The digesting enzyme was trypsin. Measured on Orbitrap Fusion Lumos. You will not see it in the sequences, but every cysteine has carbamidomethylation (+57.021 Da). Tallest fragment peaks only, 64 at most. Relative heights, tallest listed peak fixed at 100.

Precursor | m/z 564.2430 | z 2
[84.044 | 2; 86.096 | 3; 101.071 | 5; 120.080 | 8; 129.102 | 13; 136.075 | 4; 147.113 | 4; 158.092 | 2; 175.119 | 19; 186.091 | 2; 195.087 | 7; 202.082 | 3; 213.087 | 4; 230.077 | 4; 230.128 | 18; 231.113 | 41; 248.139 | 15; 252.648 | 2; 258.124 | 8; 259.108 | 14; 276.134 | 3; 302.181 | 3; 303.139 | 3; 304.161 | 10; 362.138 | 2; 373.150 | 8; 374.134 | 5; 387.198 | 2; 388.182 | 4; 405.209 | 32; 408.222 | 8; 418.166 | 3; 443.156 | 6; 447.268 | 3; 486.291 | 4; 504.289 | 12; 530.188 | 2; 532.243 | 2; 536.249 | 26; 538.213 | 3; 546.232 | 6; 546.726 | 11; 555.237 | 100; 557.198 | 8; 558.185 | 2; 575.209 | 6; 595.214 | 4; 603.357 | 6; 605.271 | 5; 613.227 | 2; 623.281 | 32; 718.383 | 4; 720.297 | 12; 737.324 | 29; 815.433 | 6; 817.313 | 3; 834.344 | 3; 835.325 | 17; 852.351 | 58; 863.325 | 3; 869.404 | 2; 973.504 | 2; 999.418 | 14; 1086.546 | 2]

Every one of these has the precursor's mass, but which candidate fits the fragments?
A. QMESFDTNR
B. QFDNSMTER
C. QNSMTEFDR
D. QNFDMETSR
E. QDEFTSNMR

Answer: B
In terms of matched b and y ions, the counts are 2 for A, 9 for B, 2 for C, 3 for D and 2 for E.

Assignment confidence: firm
Peaks accounted for:
175.12 → y1
304.16 → y2
405.21 → y3
536.25 → y4
623.28 → y5
737.32 → y6
852.35 → y7
999.42 → y8
276.13 → b2
158.09 → y1-17
387.20 → y3-18
388.18 → y3-17
605.27 → y5-18
303.14 → y5-18(2+)
720.30 → y6-17
834.34 → y7-18
835.33 → y7-17
418.17 → y7-17(2+)
258.12 → b2-18
259.11 → b2-17
373.15 → b3-18
374.13 → b3-17
575.21 → b5-17
101.07 → a1
248.14 → a2
555.24 → precursor-18(2+)
202.08 → NS internal
230.08 → DN internal
362.14 → MTE internal
84.04 → immonium E-18
120.08 → immonium F